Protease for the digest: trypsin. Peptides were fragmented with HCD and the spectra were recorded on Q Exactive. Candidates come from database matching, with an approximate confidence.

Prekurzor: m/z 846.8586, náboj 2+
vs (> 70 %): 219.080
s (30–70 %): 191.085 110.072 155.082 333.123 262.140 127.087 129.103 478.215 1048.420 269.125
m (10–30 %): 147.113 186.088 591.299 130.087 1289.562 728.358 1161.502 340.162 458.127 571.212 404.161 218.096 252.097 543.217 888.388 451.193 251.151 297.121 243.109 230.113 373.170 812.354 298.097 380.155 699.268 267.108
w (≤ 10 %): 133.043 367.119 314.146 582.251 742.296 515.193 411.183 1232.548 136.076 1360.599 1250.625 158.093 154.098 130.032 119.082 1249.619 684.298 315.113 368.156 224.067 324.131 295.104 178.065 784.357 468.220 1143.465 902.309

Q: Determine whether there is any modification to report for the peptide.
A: Yes, specifically oxidation on M1, carbamidomethylation on C8 and carbamidomethylation on C9.

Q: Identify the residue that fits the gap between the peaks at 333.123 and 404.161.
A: Gap: 71.038 | Match: alanine (A) | Residue mass: 71.037

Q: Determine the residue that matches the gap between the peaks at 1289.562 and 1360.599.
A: A residue mass of 71.037, that of alanine (A), matches the observed gap of 71.037.

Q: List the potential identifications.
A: M(ox)ANAGAIC(cam)C(cam)HLSEDK
Estimated probability: 0.99

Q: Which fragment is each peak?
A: 147.113 [y_1], 262.140 [y_2], 478.215 [y_4], 591.299 [y_5], 728.358 [y_6], 888.388 [y_7], 1048.420 [y_8], 1161.502 [y_9], 1232.548 [y_10], 1289.562 [y_11], 1360.599 [y_12], 219.080 [b_2], 333.123 [b_3], 404.161 [b_4], 129.103 [y_1-H2O], 130.087 [y_1-NH3], 373.170 [y_3-H2O], 155.082 [b_2-CH4SO], 269.125 [b_3-CH4SO], 315.113 [b_3-H2O], 340.162 [b_4-CH4SO], 468.220 [b_6-CH4SO], 515.193 [b_6-NH3], 191.085 [a_2], 158.093 [internal-AN-CO], 186.088 [internal-AN], 243.109 [internal-NAG], 251.151 [internal-HL], 298.097 [internal-C(cam)H], 314.146 [internal-ANAG], 411.183 [internal-C(cam)HL], 458.127 [internal-C(cam)C(cam)H], 571.212 [internal-IC(cam)C(cam)H], 110.072 [imm(H)], 133.043 [imm(C(cam))]

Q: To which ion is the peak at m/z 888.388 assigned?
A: Ion y_7 is the peak at m/z 888.388: the last 7 residues (CHLSEDK), charge 1+.

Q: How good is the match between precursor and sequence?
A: Error in ppm: -2.3 (calculated m/z 846.8606).

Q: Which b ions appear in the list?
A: b2, b3 and b4.